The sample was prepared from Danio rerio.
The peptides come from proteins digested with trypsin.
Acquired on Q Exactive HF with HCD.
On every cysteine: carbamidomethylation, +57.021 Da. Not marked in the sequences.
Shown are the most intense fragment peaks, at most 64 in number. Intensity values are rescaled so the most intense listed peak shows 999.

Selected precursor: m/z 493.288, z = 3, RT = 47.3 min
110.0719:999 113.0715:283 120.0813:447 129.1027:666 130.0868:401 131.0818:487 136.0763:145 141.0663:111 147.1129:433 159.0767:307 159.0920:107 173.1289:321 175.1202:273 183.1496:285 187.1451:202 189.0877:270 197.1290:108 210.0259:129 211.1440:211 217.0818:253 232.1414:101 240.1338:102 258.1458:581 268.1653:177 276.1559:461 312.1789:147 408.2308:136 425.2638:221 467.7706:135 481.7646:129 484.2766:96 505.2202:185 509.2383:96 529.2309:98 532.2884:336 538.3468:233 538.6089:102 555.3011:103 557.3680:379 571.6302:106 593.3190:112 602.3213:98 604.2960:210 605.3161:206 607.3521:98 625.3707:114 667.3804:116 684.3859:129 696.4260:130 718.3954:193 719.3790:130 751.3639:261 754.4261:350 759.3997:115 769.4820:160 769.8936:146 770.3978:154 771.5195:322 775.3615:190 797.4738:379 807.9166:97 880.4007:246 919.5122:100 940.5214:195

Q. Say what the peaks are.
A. 175.1202 -> y1; 312.1789 -> y2; 425.2638 -> y3; 538.3468 -> y4; 754.4261 -> y6; 625.3707 -> b6; 940.5214 -> b9; 408.2308 -> b4-17; 607.3521 -> b6-18; 110.0719 -> imm(H)

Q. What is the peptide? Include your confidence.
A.
1. KPAQLSVSELLHR	99%

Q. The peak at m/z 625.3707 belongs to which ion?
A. It is b6 at m/z 625.3707: the first 6 residues (KPAQLS), charge 1+.